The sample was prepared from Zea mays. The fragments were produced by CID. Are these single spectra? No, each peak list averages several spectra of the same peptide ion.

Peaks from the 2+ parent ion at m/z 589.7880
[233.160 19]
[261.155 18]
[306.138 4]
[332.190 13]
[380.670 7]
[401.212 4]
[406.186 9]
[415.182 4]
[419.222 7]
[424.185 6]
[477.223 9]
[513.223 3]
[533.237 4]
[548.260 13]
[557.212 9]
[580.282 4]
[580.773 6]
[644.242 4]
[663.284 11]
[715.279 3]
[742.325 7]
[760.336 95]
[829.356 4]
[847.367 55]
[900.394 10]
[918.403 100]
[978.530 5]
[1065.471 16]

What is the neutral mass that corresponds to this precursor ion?
M = (m/z − 1.00728) × 2 = 1177.561 Da.

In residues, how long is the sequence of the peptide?
12 residues in total.

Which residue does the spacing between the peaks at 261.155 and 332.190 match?
Gap of 71.035 observed, consistent with residue mass 71.037 for alanine (A).

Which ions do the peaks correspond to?
918.403 y10; 760.336 y8; 847.367 y9; 233.160 a2; 261.155 b2; 1065.471 y11; 548.260 y6; 332.190 b3; 663.284 y7; 900.394 y10-H2O; 406.186 y4; 477.223 y5; 557.212 int(PDAASD); 380.670 y8++; 742.325 y8-H2O; 419.222 b4; 424.185 y9++; 580.773 parent-H2O++; 829.356 y9-H2O; 401.212 b4-H2O; 415.182 y9-H2O++; 533.237 y11++; 306.138 int(FAS)

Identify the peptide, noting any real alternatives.
LFASPDAASDGK
How sure: near certain

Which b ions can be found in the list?
b2, b3 and b4.

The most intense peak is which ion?
m/z 918.403 corresponds to y10, i.e. the last 10 residues (ASPDAASDGK), charge 1+.

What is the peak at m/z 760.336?
m/z 760.336 is labelled y8, which refers to the last 8 residues (PDAASDGK), charge 1+.

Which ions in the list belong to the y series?
y4, y5, y6, y7, y8, y9, y10 and y11.